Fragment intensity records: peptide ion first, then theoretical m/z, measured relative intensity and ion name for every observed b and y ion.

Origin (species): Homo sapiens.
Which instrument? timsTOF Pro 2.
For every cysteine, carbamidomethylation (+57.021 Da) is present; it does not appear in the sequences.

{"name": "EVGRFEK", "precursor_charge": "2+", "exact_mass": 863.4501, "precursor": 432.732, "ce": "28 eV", "MZ": [636.346, 579.325, 276.155, 718.352, 735.415, 423.224, 442.241, 589.309], "intensity": [100, 75, 46, 44, 35, 31, 27, 10], "annotation": ["y5", "y4", "y2", "b6", "y6", "y3", "b4", "b5"]}

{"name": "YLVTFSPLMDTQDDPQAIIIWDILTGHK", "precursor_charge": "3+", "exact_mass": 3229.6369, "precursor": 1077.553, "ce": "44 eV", "MZ": [802.962, 341.193, 477.271, 1428.218, 1195.683, 277.155, 783.436, 1626.736, 376.223, 654.887, 1082.599, 1304.160, 1396.682, 921.508, 1604.916, 1032.542, 1507.863, 668.409, 624.339, 711.371, 1377.694, 969.515, 1260.644], "intensity": [100, 58, 57, 57, 54, 50, 48, 44, 42, 40, 38, 32, 32, 31, 22, 21, 21, 20, 10, 10, 10, 9, 9], "annotation": ["y14++", "y3", "b4", "y25++", "y10", "b2", "y7", "b14", "b3", "y11++", "y9", "y23++", "b12", "b8", "y14", "y18++", "y13", "y6", "b5", "b6", "y24++", "y8", "y22++"]}

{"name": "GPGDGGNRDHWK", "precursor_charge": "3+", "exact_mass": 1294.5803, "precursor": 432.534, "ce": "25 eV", "MZ": [571.260, 485.236, 542.750, 470.251, 333.192], "intensity": [100, 88, 63, 46, 9], "annotation": ["y10++", "y8++", "y9++", "y3", "y2"]}